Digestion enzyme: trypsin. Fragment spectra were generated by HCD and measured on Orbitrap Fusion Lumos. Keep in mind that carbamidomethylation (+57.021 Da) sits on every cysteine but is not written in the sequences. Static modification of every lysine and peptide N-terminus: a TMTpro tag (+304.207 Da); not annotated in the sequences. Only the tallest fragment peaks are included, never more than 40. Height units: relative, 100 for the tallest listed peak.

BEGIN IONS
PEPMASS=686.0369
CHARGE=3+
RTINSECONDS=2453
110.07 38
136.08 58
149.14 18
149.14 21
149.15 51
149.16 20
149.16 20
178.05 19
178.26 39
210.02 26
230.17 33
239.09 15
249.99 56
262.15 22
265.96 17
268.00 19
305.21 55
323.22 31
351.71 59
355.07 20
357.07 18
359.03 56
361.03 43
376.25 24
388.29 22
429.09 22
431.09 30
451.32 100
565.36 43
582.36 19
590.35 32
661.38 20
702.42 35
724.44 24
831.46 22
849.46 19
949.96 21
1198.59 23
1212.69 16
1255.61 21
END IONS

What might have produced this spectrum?
LGDASTYADGVHNK (prob. 99%)

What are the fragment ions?
y1 451.32
y2 565.36
y3 702.42
y3++ 351.71
b3 590.35
b4 661.38
b6 849.46
b9 1198.59
b10 1255.61
b6-H2O 831.46
H immonium 110.07
Y immonium 136.08
intact tag 305.21

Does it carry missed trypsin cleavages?
Missed sites: 0.